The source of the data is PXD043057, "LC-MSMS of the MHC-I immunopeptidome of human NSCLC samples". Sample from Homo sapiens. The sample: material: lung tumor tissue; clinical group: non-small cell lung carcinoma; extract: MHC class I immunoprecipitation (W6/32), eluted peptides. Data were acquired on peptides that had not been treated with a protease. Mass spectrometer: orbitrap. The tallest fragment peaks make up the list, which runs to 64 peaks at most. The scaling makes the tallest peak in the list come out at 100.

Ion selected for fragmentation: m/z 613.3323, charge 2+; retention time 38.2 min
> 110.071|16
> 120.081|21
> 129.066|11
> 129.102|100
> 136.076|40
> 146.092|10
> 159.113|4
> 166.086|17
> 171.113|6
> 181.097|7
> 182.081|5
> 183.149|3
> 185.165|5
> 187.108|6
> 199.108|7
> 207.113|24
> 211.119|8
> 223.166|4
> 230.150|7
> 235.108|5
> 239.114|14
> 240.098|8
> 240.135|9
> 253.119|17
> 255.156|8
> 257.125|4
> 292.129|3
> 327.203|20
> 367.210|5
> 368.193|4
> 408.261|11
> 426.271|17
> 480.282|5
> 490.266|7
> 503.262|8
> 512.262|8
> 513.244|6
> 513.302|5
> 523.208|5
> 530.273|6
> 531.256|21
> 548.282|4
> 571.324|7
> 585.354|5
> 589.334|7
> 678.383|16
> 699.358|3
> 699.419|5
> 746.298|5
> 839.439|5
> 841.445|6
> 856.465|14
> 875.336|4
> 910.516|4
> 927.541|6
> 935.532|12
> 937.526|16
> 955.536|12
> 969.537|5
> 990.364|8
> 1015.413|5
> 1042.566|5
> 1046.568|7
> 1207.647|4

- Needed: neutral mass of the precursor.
  The neutral mass is 1224.650 Da, from (m/z − 1.00728) × 2.

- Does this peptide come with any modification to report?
  Nope.

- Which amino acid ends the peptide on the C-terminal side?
  That is phenylalanine (F).

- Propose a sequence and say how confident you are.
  {"QQKYPTKVSF": "99%"}

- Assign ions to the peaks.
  [(120.081, "imm F"), (136.076, "imm Y"), (166.086, "y1"), (235.108, "y2-H2O"), (239.114, "b2-H2O"), (240.098, "b2-NH3"), (253.119, "y2"), (257.125, "b2"), (327.203, "internal PTK"), (367.210, "b3-H2O"), (368.193, "b3-NH3"), (426.271, "internal PTKV"), (480.282, "y4"), (490.266, "internal KYPT"), (513.302, "internal PTKVS"), (530.273, "b4-H2O"), (531.256, "b4-NH3"), (548.282, "b4"), (678.383, "y6"), (841.445, "y7"), (856.465, "b7-H2O"), (955.536, "b8-H2O"), (969.537, "y8"), (1042.566, "b9-H2O")]